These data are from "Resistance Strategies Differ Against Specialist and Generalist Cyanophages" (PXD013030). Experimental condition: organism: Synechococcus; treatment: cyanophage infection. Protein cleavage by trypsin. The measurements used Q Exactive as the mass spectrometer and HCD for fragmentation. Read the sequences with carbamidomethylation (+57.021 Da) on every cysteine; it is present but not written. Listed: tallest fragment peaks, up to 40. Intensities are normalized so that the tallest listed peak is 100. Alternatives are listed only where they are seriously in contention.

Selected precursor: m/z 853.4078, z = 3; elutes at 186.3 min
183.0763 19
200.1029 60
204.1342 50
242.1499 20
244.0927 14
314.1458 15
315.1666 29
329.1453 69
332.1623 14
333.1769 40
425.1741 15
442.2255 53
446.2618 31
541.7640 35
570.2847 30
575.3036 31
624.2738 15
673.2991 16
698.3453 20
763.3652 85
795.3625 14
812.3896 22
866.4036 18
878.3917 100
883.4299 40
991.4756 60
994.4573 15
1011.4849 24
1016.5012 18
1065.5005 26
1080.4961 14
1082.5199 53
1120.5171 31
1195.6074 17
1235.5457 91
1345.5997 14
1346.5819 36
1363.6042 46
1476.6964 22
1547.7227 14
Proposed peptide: AQEIQQNAQALQDELDGMEIEGK
Estimated confidence: high, 99%
Other candidates: n/a
Modifications: none; Theoretical neutral mass: 2557.1966 Da; Bond coverage: 19 of 22; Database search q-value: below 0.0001; Neutral mass: 2557.202 Da
Peak identities: 204.1342 y2, 333.1769 y3, 446.2618 y4, 575.3036 y5, 763.3652 y7, 878.3917 y8, 991.4756 y9, 1120.5171 y10, 1235.5457 y11, 1363.6042 y12, 1476.6964 y13, 1547.7227 y14, 200.1029 b2, 329.1453 b3, 442.2255 b4, 570.2847 b5, 698.3453 b6, 812.3896 b7, 883.4299 b8, 1011.4849 b9, 1082.5199 b10, 1195.6074 b11, 315.1666 y3-H2O, 1345.5997 y12-H2O, 1346.5819 y12-NH3, 673.2991 y12-H2O(2+), 183.0763 b2-NH3, 795.3625 b7-NH3, 866.4036 b8-NH3, 994.4573 b9-NH3, 1065.5005 b10-NH3, 242.1499 IQ internal, 244.0927 QD internal, 314.1458 QNA internal